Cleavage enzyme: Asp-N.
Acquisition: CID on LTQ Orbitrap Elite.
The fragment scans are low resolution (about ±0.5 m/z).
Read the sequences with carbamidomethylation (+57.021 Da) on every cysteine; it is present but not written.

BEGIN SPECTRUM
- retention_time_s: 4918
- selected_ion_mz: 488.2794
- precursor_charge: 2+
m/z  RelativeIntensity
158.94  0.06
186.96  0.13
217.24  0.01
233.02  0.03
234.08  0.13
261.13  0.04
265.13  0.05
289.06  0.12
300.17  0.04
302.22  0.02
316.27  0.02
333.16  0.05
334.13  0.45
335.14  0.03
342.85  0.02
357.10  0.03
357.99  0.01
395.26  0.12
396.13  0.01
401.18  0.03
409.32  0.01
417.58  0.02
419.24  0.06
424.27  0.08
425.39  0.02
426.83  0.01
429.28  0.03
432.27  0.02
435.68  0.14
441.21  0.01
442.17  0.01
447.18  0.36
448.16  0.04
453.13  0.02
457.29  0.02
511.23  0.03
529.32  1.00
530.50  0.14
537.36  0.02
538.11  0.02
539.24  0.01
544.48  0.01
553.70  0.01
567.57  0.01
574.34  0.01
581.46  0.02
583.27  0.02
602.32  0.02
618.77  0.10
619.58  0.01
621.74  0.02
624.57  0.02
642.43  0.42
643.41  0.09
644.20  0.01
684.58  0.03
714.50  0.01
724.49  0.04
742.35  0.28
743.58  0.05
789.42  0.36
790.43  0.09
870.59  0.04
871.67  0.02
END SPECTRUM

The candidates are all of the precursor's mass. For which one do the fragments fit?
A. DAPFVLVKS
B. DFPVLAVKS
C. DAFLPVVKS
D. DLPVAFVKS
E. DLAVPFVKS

C
Matched fragment ions of the b and y series: 10 for A, 7 for B, 15 for C, 7 for D and 8 for E.

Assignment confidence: high, 99%
Marked peaks:
y2+ 234.08
y3+ 333.16
y5+ 529.32
y5++ 265.13
y6+ 642.43
y7+ 789.42
y7++ 395.26
b2+ 186.96
b3+ 334.13
b4+ 447.18
b7+ 742.35
b8+ 870.59
b8++ 435.68
y5-H2O+ 511.23
b4-H2O+ 429.28
b7-H2O+ 724.49
a2+ 158.94
a4+ 419.24
b4+ M+1 448.16
y5+ M+1 530.50
y6+ M+1 643.41
y7+ M+1 790.43
b8+ M+1 871.67